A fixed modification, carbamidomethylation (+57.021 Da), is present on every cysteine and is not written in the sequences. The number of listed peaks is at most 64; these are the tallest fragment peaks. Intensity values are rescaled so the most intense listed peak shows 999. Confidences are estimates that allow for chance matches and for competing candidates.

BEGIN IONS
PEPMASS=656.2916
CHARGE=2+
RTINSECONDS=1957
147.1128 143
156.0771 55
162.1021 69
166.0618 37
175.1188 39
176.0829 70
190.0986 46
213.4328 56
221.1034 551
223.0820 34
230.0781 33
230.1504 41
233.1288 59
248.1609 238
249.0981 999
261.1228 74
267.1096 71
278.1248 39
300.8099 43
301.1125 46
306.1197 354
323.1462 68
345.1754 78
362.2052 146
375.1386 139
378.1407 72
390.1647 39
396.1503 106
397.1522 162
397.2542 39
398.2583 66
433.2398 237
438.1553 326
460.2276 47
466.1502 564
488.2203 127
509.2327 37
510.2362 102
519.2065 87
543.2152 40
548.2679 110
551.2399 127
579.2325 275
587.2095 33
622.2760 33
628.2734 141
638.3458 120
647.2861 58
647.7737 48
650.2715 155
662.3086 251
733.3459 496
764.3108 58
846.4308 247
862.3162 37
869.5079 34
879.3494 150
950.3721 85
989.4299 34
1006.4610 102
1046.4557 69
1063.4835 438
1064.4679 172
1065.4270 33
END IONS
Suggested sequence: (pyro)-QHGCLANDANTK, confident
Mods: cyclisation to pyroglutamate on the N-terminus; Formula: C52H82N18O20S; Theoretical neutral mass: 1310.5673 Da; Error: +1.0 ppm; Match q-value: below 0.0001; Species: Rattus norvegicus; Residues the ladder does not order: Q1-H2
Marked peaks:
249.0981	b2
466.1502	b4
221.1034	a2
733.3459	y7
1063.4835	y10
306.1197	b3
438.1553	a4
579.2325	b5
662.3086	y6
846.4308	y8
248.1609	y2
433.2398	y4
650.2715	b6
879.3494	b8
362.2052	y3
147.1128	y1
551.2399	a5
548.2679	y5
1006.4610	y9
950.3721	b9
345.1754	y3-NH3
1046.4557	y10-NH3
323.1462	y6-NH3++
647.2861	precursor-H2O++
764.3108	b7
647.7737	precursor-NH3++
301.1125	int(AND)
230.1504	y2-H2O
278.1248	a3
862.3162	b8-NH3
989.4299	y9-NH3
230.0781	int(ND)
622.2760	a6

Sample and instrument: Sample origin: Rattus norvegicus. Sample details: strain: Sprague-Dawley; material: liver; treatment: none (standard diet alone); dose: 0 mg/kg body weight; medium: standard diet; time: 12 weeks. Proteolysis was carried out with trypsin. Setup: Q Exactive, HCD.